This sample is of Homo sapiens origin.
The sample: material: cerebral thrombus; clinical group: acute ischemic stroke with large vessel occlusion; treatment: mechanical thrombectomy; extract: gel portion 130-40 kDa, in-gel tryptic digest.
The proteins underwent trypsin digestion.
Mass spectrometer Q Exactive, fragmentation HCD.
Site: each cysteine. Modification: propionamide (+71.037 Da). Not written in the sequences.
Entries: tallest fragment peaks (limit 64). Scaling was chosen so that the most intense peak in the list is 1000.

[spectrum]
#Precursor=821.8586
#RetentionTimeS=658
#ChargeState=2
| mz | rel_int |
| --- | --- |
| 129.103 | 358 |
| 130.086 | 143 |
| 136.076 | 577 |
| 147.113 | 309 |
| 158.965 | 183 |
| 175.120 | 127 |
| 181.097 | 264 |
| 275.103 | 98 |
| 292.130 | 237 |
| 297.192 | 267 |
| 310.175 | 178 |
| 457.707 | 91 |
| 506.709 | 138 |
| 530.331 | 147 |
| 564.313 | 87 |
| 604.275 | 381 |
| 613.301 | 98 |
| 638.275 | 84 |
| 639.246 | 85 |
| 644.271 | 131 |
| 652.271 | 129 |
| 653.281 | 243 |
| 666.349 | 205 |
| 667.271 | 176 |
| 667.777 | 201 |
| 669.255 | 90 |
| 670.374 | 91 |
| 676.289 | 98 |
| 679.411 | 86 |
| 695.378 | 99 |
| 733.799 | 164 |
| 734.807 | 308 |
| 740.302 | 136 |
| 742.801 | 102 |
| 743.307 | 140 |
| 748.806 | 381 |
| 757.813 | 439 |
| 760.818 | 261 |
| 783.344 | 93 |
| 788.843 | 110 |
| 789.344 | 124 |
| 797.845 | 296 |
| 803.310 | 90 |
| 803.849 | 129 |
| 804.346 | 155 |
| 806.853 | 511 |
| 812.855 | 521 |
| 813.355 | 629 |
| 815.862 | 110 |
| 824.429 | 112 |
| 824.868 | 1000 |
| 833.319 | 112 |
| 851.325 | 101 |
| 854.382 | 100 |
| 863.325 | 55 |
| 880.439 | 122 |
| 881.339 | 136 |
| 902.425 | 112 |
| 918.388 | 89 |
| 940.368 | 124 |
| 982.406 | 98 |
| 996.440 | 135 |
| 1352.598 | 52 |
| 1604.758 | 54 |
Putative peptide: YQSSPAKPDSSFYK and a calcium ion in place of two protons (+37.947 Da), position not fixed by the fragments
Certainty: 0.40
Neutral mass: 1641.703 Da
Peaks accounted for: 129.10 y1-H2O, 130.09 y1-NH3, 136.08 immonium Y, 147.11 y1, 275.10 b2-NH3, 292.13 b2, 297.19 PAK internal, 310.18 y2, 506.71 b9^2, 613.30 y5-H2O, 667.27 b12^2, 667.78 y12-NH3^2, 676.29 y12^2, 740.30 b13-NH3^2, 748.81 b13^2, 812.86 precursor-H2O^2, 813.36 precursor-NH3^2, 863.33 y7-H2O, 881.34 y7